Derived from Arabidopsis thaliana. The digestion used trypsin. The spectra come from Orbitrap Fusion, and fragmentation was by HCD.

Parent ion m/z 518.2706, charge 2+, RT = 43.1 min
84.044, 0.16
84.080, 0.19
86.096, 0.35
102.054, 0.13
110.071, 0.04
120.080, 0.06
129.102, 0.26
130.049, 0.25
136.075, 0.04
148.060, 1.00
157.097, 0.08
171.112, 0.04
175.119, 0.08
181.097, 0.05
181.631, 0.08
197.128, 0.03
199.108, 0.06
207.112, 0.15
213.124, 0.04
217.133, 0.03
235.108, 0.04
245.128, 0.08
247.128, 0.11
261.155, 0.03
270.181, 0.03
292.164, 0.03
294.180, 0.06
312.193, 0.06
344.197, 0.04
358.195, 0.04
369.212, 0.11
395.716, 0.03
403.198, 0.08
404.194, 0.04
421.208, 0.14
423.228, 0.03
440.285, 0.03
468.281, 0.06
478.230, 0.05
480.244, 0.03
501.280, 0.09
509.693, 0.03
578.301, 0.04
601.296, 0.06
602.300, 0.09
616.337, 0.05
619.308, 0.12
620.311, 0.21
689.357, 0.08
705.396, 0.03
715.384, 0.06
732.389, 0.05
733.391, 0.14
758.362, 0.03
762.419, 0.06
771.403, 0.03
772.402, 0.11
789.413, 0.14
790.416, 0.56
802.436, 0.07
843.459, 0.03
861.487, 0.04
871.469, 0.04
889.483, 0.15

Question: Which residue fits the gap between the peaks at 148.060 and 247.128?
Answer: A residue mass of 99.068, that of valine (V), matches the observed gap of 99.068.

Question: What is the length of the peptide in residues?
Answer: It has 9 residues.

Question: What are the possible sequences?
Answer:
1. KYEPTIGVE (firm)

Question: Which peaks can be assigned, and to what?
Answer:
  84.044 Imm-E-H2O
  84.080 Imm-K-NH3
  86.096 Imm-L/I
  102.054 Imm-E
  130.049 y1-H2O
  136.075 Imm-Y
  148.060 y1
  247.128 y2
  270.181 internal IGV
  292.164 b2
  294.180 internal PTI-H2O
  312.193 internal PTI
  369.212 internal PTIG
  403.198 b3-H2O
  421.208 b3
  468.281 internal PTIGV
  601.296 b5-H2O
  619.308 b5
  732.389 b6
  771.403 b7-H2O
  789.413 b7

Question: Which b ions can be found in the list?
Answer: b2, b3, b5, b6 and b7.

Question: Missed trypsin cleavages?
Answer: It contains 1, located after K1.

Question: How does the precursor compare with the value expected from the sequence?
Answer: From the calculated m/z, 518.2715, an error of -1.7 ppm follows.

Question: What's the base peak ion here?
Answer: m/z 148.060 is y1: the last residue (E), charge 1+.